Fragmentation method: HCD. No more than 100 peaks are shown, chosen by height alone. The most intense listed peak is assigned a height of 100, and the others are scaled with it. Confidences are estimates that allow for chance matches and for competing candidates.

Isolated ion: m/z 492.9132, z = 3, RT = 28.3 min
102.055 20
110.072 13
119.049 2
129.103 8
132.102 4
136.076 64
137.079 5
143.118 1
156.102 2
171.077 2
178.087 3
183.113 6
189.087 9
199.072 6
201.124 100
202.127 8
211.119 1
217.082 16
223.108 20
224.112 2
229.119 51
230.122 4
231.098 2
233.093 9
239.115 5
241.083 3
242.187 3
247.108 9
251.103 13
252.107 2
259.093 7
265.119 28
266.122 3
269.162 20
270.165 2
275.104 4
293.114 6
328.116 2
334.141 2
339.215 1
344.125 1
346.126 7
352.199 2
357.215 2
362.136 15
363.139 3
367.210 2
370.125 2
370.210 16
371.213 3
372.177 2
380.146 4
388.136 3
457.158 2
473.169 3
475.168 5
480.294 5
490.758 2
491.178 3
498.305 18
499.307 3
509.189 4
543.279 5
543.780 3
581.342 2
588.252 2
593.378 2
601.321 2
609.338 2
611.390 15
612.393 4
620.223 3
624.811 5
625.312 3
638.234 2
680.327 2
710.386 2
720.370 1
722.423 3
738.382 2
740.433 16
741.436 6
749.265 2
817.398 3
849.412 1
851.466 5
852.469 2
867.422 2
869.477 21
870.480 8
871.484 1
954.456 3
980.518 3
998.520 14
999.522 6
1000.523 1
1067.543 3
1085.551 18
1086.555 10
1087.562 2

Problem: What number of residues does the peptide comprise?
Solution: Residue count: 12.

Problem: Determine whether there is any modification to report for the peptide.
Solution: None to report.

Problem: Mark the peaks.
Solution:
a2+: 201.124
imm(Y): 136.076
b2+: 229.119
internal EY-CO: 265.119
y7+: 869.477
y2+: 269.162
internal YS-CO: 223.108
imm(E): 102.055
y9+: 1085.551
y4+: 498.305
y3+: 370.210
internal SE: 217.082
y6+: 740.433
y5+: 611.390
internal EYS-H2O: 362.136
y8+: 998.520
imm(H): 110.072
internal YS: 251.103
y9+ M+1: 1086.555
internal SE-CO: 189.087
internal YS-H2O: 233.093
a2+ M+1: 202.127
y7+ M+1: 870.480
internal SEE: 346.126
internal EE: 259.093
y6+ M+1: 741.436
internal EY: 293.114
y8+ M+1: 999.522
internal SE-H2O: 199.072
internal TH: 239.115
y7-H2O+: 851.466
internal SEEE: 475.168
y9++: 543.279
imm(Y) M+1: 137.079
y4-H2O+: 480.294
y10++: 624.811
y5+ M+1: 612.393
b2+ M+1: 230.122
y1+: 132.102
internal EY-H2O: 275.104
internal EYS: 380.146
internal EYSE: 509.189
y6-H2O+: 722.423
internal EE-H2O: 241.083
y4+ M+1: 499.307
y9-H2O+: 1067.543
y10++ M+1: 625.312
internal EY-CO M+1: 266.122
y9++ M+1: 543.780
internal EEE: 388.136
y3+ M+1: 371.213
internal EYS-H2O M+1: 363.139
internal LK: 242.187
y11-H2O++: 680.327
y9+ M+2: 1087.562
internal KTH: 367.210
y3-H2O+: 352.199
y7-H2O+ M+1: 852.469
internal YS-CO M+1: 224.112
internal EE-CO: 231.098
internal SEE-H2O: 328.116
internal EEE-H2O: 370.125
internal EEL: 372.177
y2+ M+1: 270.165
y5-H2O+: 593.378
y8-H2O++: 490.758
internal YS M+1: 252.107
y7+ M+2: 871.484
internal TH-CO: 211.119
y8+ M+2: 1000.523

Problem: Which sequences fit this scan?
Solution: VEYSEEELKTHI - 99%

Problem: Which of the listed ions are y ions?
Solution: y1, y2, y3, y4, y5, y6, y7, y8, y9 and y10.